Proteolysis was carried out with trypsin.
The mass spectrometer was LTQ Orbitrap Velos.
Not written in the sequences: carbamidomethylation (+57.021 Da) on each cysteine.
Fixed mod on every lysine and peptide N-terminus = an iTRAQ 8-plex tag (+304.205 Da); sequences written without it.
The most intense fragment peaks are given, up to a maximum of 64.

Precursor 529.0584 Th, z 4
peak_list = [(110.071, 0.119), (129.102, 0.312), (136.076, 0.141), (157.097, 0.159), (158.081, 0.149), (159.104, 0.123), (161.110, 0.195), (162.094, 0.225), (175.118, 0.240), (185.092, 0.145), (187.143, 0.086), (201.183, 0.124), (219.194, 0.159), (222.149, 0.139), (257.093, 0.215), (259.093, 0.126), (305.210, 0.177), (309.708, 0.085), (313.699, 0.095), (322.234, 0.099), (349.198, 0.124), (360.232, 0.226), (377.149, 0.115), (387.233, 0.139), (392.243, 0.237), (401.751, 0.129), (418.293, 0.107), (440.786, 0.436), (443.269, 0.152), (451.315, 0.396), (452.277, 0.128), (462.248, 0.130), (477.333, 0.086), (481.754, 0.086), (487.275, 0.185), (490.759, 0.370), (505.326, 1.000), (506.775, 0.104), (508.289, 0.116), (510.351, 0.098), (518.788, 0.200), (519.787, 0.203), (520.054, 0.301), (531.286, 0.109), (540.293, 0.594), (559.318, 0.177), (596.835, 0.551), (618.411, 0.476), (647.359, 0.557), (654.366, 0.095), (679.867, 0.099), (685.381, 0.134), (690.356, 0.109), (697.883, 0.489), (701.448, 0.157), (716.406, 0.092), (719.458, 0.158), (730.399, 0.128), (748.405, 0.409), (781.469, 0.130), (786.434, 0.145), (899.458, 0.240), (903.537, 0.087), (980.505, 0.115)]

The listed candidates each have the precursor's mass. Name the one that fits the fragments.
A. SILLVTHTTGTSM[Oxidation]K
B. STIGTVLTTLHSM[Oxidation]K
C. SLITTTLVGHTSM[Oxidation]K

C fits best. b and y ions that find a matching peak: 7 for A, 4 for B and 15 for C.

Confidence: very strong, 99%
Peak annotations: 451.315 y1 | 685.381 y3 | 786.434 y4 | 462.248 y5^2+ | 980.505 y6 | 490.759 y6^2+ | 540.293 y7^2+ | 596.835 y8^2+ | 647.359 y9^2+ | 697.883 y10^2+ | 748.405 y11^2+ | 392.243 b1 | 505.326 b2 | 618.411 b3 | 719.458 b4 | 481.754 y6-H2O^2+ | 531.286 y7-H2O^2+ | 716.406 y11-CH4SO^2+ | 701.448 b4-H2O | 903.537 b6-H2O | 477.333 a2 | 129.102 int. VG-CO | 157.097 int. VG | 110.071 imm H | 305.210 whole tag